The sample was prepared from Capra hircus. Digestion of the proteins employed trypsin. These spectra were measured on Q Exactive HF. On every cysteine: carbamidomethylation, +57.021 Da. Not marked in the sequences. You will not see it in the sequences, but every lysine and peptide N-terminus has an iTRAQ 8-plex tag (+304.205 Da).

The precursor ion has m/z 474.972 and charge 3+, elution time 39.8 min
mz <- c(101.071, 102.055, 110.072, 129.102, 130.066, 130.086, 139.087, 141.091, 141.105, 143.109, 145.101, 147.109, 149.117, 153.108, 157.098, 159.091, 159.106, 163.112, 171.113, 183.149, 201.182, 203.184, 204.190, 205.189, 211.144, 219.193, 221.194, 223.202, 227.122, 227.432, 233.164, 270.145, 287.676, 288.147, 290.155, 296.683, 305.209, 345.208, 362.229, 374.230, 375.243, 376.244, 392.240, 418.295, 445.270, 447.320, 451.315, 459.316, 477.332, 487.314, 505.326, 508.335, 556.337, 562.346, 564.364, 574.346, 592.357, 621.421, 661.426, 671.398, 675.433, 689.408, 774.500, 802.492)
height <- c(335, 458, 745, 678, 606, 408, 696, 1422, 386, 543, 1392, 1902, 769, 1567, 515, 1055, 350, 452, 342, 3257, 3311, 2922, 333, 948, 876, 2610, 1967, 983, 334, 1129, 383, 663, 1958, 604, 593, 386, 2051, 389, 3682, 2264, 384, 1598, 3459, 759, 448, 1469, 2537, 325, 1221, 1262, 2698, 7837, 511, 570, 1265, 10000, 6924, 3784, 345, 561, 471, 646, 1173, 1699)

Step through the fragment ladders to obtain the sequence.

The uncharged mass of the precursor at m/z 474.972 (3+) is 1421.894 Da.

y ladder (C-terminus first), start = water + proton (19.018):
y1 451.315: +432.297 = K(+304.21)
y2 508.335: +57.020 = G
y3 621.421: +113.086 = L/I
MH+ exceeds the last y ion by 801.48, corresponding to an unassigned stretch

b series, read from the N-terminus, starting from a proton (1.007):
b1 392.240: +391.233 = S with the terminal +304.21
b2 505.326: +113.086 = L/I
b3 592.357: +87.031 = S
b4 689.408: +97.051 = P
b5 802.492: +113.084 = L/I
Last b -> MH+ - H2O (whole peptide): 602.40 = an unassigned stretch

Match = SLSPIIGK, mass (calc.) = 1421.907 Da. Caveat: nothing in these steps tells L from I.

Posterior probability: 0.99
Assignments:
451.32,y1+
508.34,y2+
621.42,y3+
392.24,b1+
505.33,b2+
592.36,b3+
689.41,b4+
802.49,b5+
487.31,b2-H2O+
574.35,b3-H2O+
671.40,b4-H2O+
477.33,a2+
564.36,a3+
774.50,a5+
171.11,int(IG)
183.15,int(PI-CO)
211.14,int(PI)
305.21,tag ion